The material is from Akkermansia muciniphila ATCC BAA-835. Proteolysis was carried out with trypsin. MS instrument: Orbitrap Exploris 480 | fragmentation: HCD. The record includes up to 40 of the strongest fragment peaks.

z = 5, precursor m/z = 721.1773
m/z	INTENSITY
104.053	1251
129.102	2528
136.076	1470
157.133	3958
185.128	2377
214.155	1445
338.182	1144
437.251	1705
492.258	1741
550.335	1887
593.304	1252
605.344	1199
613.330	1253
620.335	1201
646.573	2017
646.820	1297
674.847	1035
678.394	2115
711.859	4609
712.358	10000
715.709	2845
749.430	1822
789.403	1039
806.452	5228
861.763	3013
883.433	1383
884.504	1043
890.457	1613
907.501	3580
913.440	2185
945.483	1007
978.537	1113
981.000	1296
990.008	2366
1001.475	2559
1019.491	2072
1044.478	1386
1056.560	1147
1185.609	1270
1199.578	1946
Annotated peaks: {"136.076": "immonium Y", "492.258": "y4", "605.344": "y5", "620.335": "b12 2+", "883.433": "y7", "945.483": "b27 3+"}
ID: SATRFHGVLGVNIGKNKITPNEDAAQDYLTCLR (prob. 0.60)
Precursor neutral mass: 3600.850 Da
Apparently also in the isolation window: AIDTLKLEGDEATGAQIVYR (3+), giving b2 185.128, y2 338.182, y3 437.251, y4 550.335, y5 678.394, y6 749.430, y7 806.452, b8 884.504, y8 907.501, y9 978.537, b10 1056.560